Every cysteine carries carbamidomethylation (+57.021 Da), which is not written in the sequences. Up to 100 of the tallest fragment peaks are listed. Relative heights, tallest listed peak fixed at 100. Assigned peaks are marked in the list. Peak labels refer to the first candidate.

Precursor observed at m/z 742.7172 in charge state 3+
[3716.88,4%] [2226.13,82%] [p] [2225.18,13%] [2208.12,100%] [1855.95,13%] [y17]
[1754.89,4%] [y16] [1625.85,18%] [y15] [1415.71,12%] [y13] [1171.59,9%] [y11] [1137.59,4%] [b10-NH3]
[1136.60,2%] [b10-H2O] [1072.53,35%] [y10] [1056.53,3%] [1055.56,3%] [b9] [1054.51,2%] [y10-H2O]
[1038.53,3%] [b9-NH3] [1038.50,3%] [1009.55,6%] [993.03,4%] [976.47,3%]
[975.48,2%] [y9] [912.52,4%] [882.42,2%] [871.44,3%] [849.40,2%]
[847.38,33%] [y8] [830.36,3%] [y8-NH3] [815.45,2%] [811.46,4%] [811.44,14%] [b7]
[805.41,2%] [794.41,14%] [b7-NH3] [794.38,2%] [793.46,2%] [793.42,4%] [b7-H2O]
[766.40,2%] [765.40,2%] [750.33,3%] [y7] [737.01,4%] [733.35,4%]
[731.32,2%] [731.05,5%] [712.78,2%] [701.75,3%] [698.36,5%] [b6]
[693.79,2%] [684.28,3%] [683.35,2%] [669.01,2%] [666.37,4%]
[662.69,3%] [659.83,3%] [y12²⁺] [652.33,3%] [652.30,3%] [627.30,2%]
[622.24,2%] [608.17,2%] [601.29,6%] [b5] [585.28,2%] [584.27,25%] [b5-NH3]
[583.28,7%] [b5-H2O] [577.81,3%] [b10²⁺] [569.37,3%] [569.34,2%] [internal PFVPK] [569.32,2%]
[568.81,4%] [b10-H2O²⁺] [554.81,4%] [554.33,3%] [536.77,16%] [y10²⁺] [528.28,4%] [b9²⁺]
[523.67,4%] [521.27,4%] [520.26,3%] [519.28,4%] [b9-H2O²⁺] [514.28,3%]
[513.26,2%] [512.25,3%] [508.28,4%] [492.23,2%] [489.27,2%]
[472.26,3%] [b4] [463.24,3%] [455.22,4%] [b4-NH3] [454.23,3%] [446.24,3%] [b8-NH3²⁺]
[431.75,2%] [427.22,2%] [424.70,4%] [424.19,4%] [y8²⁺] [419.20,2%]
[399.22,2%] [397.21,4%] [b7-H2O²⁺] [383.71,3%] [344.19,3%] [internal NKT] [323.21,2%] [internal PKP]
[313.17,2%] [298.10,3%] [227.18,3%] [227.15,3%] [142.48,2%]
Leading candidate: QNKTEPIPFVPKPEEGSSNK
Match probability: 99%
Alternatives: n/a
Modified residues: none | Calculated mass: 2225.1328 Da | Explained intensity: 56% | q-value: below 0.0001 | Protein match: MICOS complex subunit mic60 (mic60, O59725) | Organism: Schizosaccharomyces pombe | Neutral mass: 2225.130 Da | Order not fixed by the main ion series: Q1-K3, E14-K20

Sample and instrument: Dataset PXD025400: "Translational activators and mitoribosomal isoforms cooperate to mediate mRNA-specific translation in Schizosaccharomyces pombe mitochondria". Sample source (organism): Schizosaccharomyces pombe 927. Conditions of this sample: material: mitochondria; extract: anti-cMyc immunoprecipitate. Proteolysis was carried out with trypsin. The mass spectrometer used for acquisition was timsTOF Pro.